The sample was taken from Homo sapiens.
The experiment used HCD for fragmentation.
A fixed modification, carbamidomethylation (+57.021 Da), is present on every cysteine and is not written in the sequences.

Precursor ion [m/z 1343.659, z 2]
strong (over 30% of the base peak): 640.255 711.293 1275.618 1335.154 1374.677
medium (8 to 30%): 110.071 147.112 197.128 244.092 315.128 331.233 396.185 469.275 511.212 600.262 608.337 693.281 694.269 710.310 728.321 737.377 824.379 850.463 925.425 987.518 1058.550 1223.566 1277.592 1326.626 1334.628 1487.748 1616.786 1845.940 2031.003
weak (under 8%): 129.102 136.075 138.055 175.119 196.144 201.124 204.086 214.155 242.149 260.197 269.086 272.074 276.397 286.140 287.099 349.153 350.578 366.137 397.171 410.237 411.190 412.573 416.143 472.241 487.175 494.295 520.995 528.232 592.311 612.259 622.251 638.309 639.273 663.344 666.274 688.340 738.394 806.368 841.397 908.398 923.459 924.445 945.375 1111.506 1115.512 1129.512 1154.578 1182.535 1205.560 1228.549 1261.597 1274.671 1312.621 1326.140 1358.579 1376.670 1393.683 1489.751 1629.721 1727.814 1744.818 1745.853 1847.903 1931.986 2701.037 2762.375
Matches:
- QLGDNEAITQEIVGCAHLENYALK - 99%
PTMs: only the fixed ones; Formula: C115H184N32O40S; Calculated mass: 2685.3068 Da; Share of listed intensity explained: 68%; Bond coverage: 17 of 23; Neutral mass: 2685.303 Da
Marked peaks:
110.071,imm(H)
129.102,y1-H2O
136.075,imm(Y)
147.112,y1
214.155,a2
242.149,b2
244.092,internal-NE
260.197,y2
286.140,internal-LGD
287.099,internal-GDN
315.128,internal-NEA
331.233,y3
396.185,b4-H2O
397.171,b4-NH3
416.143,internal-GDNE
472.241,internal-ITQE
494.295,y4
511.212,b5-NH3
528.232,b5
608.337,y5
639.273,b6-H2O
640.255,b6-NH3
710.310,b7-H2O
711.293,b7-NH3
728.321,b7
737.377,y6
824.379,b8-NH3
841.397,b8
850.463,y7
923.459,y16++
924.445,b9-H2O
925.425,b9-NH3
987.518,y8
1058.550,y9
1182.535,b11-NH3
1205.560,b22-NH3++
1261.597,b23-H2O++
1275.618,y11
1312.621,b12
1335.154,precursor-NH3++
1374.677,y12
1393.683,b13-H2O
1487.748,y13
1616.786,y14
1727.814,y15-NH3
1845.940,y16